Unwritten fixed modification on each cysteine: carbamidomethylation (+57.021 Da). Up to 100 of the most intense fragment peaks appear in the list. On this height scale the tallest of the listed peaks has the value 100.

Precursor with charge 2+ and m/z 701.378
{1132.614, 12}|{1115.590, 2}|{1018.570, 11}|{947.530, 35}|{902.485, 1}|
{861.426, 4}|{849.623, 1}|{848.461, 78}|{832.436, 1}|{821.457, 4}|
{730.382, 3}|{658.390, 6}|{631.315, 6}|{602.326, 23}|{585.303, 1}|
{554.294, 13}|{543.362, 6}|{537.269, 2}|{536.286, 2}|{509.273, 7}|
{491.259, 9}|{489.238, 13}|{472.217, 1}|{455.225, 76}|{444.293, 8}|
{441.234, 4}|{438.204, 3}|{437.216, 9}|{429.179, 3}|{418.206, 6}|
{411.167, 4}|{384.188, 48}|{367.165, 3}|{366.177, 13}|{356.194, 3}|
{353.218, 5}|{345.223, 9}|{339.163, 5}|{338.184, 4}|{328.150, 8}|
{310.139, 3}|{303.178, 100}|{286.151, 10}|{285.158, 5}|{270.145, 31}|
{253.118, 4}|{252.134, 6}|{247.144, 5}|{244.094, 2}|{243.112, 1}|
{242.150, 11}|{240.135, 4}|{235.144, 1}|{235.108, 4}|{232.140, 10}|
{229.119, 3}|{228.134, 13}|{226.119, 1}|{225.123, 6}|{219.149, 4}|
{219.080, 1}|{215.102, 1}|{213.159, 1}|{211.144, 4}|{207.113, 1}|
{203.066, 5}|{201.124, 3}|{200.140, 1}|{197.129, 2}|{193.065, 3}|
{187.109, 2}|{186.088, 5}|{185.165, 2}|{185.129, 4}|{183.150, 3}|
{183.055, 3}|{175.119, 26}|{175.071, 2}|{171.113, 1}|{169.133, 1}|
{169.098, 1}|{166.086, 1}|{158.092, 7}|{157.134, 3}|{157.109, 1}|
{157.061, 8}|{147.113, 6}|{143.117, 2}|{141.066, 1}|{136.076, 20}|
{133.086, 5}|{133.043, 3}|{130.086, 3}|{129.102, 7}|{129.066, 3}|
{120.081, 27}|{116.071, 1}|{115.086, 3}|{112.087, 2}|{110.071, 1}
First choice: [+27.9949]-QLNAVFVLADQR, 85%
Molecular formula: C62H100N18O19 | Monoisotopic mass: 1400.7412 Da | Observed mass: 1400.741 Da | Residues whose order the peaks leave open: F6-V7
Ion assignments:
imm(R-NH3)	112.09
imm(F)	120.08
a1	129.07
int AV-CO	143.12
b1	157.06
y1-H2O	157.11
int LA-CO	157.13
y1-NH3	158.09
int AV	171.11
y1	175.12
int LA	185.13
int VL-CO	185.17
int NA	186.09
int LN-CO	200.14
int VL	213.16
int VF-CO	219.15
int LN	228.13
a2	242.15
int DQ	244.09
int VF	247.14
b2-H2O	252.13
b2-NH3	253.12
b2	270.15
int NAV	285.16
y2-NH3	286.15
y2	303.18
a3	356.19
b3-H2O	366.18
b3-NH3	367.17
b3	384.19
y3	418.21
b4-H2O	437.22
b4	455.23
y4-NH3	472.22
y4	489.24
b5-H2O	536.29
b5-NH3	537.27
b5	554.29
y5-NH3	585.30
y5	602.33
y7	848.46
y8	947.53
y9	1018.57
y10-NH3	1115.59
y10	1132.61

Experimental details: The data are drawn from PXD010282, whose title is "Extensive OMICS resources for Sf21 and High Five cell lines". Species in the dataset: Spodoptera frugiperda and Trichoplusia ni. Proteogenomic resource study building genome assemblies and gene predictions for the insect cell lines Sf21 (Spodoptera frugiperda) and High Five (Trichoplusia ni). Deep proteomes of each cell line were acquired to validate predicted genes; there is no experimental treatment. Sample details: strain: Sf21; material: cells; extract: tryptic peptides, high pH reversed-phase prefractionated; method: MaxQuant Andromeda peak list, HCD FTMS. Proteolysis was carried out with trypsin. Charge deconvolution was applied to those fragments whose charge was readable.